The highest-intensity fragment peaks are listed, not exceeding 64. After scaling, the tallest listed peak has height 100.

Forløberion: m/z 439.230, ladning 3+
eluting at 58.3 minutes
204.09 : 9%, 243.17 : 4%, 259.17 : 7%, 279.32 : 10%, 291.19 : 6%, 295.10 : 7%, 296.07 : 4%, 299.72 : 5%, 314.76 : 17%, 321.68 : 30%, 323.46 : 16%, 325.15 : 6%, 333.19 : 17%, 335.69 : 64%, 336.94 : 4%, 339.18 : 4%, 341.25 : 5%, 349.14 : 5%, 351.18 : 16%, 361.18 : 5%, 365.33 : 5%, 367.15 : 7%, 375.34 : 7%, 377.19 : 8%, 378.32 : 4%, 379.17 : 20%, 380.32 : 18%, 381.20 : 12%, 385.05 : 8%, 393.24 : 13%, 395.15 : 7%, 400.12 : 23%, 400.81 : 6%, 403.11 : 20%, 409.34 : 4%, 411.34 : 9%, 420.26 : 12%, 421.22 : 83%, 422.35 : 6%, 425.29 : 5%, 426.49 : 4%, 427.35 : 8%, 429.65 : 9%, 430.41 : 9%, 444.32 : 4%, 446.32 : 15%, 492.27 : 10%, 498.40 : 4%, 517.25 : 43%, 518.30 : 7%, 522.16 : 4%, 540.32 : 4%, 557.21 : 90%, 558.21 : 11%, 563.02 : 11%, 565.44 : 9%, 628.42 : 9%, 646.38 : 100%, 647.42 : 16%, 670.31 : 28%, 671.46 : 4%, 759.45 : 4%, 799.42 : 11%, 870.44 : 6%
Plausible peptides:
  ADEQLIEALEGK, probability 0.99
Mods: none | Formula: C56H94N14O22 | Monoisotopic mass: 1314.6667 Da | Intensity explained: 52% | Cleavages seen: 8 of 11 | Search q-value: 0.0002 | Measured neutral mass: 1314.668 Da
Ion assignments: 204.09 y2, 259.17 y5++, 279.32 b5++, 314.76 y6-H2O++, 333.19 y3, 335.69 b6++, 400.12 b7++, 444.32 b4, 446.32 y4, 517.25 y5, 518.30 y5 13C, 540.32 b5-NH3, 557.21 b5 or b10++, 565.44 y10++, 646.38 y6, 647.42 y6 13C, 670.31 b6, 671.46 b6 13C, 759.45 y7, 799.42 b7, 870.44 b8

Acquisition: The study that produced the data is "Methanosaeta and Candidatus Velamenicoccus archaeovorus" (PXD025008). Sample conditions: run type: fraction series; organism: Methanosaeta and Candidatus Velamenicoccus archaeovorus (enrichment culture); material: cells; medium: methanogenic medium with limonene as carbon source; extract: 10 000 S pellet (10kS cells); fraction: gel slice 01. Proteins were cut into peptides with trypsin. Spectra were recorded on LTQ Orbitrap Velos using CID fragmentation. The fragment scans are low resolution (about ±0.5 m/z).